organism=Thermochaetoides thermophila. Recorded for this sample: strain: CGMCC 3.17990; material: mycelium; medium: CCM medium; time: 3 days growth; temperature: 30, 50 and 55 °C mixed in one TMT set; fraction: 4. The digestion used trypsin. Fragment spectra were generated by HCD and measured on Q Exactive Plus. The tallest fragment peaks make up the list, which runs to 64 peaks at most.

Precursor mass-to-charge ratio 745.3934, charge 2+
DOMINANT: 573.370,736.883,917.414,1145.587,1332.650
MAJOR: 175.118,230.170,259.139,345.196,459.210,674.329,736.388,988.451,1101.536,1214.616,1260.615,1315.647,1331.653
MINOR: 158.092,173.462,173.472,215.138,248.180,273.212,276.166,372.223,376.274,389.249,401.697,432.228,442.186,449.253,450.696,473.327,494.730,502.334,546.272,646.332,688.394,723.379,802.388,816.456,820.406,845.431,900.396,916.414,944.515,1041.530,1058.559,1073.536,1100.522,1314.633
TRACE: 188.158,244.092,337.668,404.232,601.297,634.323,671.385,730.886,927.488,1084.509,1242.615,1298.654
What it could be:
  (tmt)-DSNQQDALITR: very strong
Modified residues: a TMT 6/10/11-plex tag on the N-terminus; Chemical formula: C58[13C]4H105N18[15N]O23; Mass error: -0.9 ppm; Cleavages seen: 10 of 10; Organism: Chaetomium thermophilum; Neutral mass: 1488.772 Da; Stretches of unproven order: none
What each peak is:
158.092: y1-NH3
175.118: y1
215.138: int. IT
230.170: cleaved tag
244.092: int. QD
259.139: y2-NH3
276.166: y2
345.196: b1
372.223: y3-NH3
389.249: y3
404.232: a2
432.228: b2
502.334: y4
546.272: b3
573.370: y5
646.332: a4
674.329: b4
688.394: y6
736.388: prec-H2O^2
736.883: prec-NH3^2
802.388: b5
816.456: y7
917.414: b6
927.488: y8-NH3
944.515: y8
988.451: b7
1041.530: y9-NH3
1058.559: y9
1073.536: a8
1084.509: b8-NH3
1101.536: b8
1145.587: y10
1214.616: b9